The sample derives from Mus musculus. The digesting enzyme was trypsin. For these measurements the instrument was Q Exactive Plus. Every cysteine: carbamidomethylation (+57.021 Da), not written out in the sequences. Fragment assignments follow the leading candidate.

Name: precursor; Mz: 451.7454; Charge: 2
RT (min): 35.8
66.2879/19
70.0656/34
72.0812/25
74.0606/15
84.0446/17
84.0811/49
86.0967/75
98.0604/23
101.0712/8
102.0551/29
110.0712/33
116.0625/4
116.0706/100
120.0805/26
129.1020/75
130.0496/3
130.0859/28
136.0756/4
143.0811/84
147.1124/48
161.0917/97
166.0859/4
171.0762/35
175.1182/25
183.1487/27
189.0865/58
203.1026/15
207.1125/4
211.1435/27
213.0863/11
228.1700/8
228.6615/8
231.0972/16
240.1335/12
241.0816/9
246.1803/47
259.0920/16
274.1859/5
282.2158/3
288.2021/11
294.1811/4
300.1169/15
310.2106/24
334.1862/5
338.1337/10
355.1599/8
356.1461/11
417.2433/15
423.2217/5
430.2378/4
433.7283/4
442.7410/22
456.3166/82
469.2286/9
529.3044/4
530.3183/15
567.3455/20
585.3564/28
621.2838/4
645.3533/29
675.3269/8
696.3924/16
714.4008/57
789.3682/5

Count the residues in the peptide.
The peptide is 8 residues long.

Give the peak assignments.
y1+ 147.1124; y2+ 246.1803; y4+ 456.3166; y4++ 228.6615; y5+ 585.3564; y6+ 714.4008; b2+ 189.0865; y1-H2O+ 129.1020; y1-NH3+ 130.0859; y2-H2O+ 228.1700; y5-H2O+ 567.3455; y6-H2O+ 696.3924; b2-H2O+ 171.0762; b3-H2O+ 300.1169; a2+ 161.0917; p-H2O++ 442.7410; PI-CO internal 183.1487; TE-CO internal 203.1026; PI internal 211.1435; TE-H2O internal 213.0863; TE internal 231.0972; EE-H2O internal 241.0816; EE internal 259.0920; PIV internal 310.2106; EEP-H2O internal 338.1337; EEP internal 356.1461; EEPI internal 469.2286; immonium P 70.0656; immonium V 72.0812; immonium T 74.0606; immonium E-H2O 84.0446; immonium K-NH3 84.0811; immonium L/I 86.0967; immonium E 102.0551

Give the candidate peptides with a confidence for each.
STEEPIVK, very strong

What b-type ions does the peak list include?
b2.

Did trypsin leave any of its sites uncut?
None were missed.

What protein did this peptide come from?
Cullin-3 (Cul3, Q9JLV5), residues 255 to 262; it is shared, with other genes numbering 1.